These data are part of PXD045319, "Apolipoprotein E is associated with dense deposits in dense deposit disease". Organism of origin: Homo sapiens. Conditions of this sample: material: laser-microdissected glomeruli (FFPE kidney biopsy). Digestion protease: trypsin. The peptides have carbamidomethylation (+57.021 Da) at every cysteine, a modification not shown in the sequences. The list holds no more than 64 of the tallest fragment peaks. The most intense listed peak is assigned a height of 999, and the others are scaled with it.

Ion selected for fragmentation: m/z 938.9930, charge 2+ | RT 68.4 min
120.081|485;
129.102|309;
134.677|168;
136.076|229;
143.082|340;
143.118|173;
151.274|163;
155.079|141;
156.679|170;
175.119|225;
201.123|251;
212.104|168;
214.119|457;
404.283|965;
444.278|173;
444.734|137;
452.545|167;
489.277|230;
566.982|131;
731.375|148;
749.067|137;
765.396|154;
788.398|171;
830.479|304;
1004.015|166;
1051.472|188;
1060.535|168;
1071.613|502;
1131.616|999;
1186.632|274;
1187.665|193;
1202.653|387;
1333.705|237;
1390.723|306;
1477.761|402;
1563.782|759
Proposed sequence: AAAVSSGFDGAIQ[Deamidated]LVSLGGR [fairly confident]
Modified residues: deamidation on Q13
Elemental formula: C81H133N23O28
Precursor mass error: +1.3 ppm
Share of listed intensity explained: 36%
Cleavages seen: 10 of 19
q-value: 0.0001
Source protein: Agrin (AGRN, O00468)
Residues: 1781-1800
Species: Homo sapiens
Observed mass: 1875.971 Da
Order not fixed by the main ion series: V4-S5, G10-I12, Q13-V15, S16-G19
Fragment ions: immonium F at 120.081, b2 at 143.082, y1 at 175.119, b3 at 214.119, y5 at 489.277, y8 at 830.479, y11 at 1071.613, y12 at 1186.632, y13 at 1333.705, y14 at 1390.723, y15 at 1477.761